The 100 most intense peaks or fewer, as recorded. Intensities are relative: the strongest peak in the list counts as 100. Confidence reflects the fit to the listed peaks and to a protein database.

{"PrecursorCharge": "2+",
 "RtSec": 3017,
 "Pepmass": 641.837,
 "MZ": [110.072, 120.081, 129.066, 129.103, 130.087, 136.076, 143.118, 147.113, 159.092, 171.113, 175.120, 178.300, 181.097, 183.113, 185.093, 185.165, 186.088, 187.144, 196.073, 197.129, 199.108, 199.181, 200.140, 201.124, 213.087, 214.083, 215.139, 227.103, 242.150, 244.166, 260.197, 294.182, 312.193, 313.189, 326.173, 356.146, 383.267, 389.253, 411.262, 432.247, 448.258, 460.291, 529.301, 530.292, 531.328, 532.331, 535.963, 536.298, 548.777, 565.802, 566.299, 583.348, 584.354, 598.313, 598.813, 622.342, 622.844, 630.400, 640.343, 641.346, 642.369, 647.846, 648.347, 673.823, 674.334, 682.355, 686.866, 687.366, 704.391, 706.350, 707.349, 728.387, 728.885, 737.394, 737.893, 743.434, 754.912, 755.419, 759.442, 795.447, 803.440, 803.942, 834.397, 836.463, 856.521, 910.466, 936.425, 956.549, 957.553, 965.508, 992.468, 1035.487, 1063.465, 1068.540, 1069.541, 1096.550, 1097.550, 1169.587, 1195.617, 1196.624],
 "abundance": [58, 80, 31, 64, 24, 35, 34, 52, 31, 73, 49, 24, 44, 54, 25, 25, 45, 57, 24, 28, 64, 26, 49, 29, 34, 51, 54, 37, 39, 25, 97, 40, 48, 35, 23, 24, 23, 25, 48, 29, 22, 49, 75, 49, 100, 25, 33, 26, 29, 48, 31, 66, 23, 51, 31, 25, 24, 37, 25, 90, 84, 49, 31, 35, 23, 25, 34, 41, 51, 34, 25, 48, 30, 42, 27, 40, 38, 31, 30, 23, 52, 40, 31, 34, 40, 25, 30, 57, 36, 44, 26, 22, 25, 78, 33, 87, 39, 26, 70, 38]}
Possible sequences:
- LTGTDLSFGPFK 99%
Formula: C60H91N13O18; Backbone bonds with an ion: 8 of 11; Order not fixed by the main ion series: G3-T4, S7-F8, G9-P10
Fragment annotation: F immonium at 120.08, y10 at 1068.54, y1-18 at 129.10, a2 at 187.14, b2 at 215.14, y1 at 147.11, y2 at 294.18, y10 isotope at 1069.54, b2-18 at 197.13, y11 at 1169.59, y6 at 682.36, a3 at 244.17, y8 at 910.47, y1-17 at 130.09, y7 at 795.45, y4 at 448.26
Looks chimeric with: AVAALLTIPEVGK (2+), giving b2 at 171.11, b3 at 242.15, b4 at 313.19, y4 at 432.25, y5 at 529.30, y7 at 743.43, y8 at 856.52

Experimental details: Proteins were proteolysed with trypsin. Acquisition details: instrument Orbitrap Fusion Lumos, fragmentation HCD.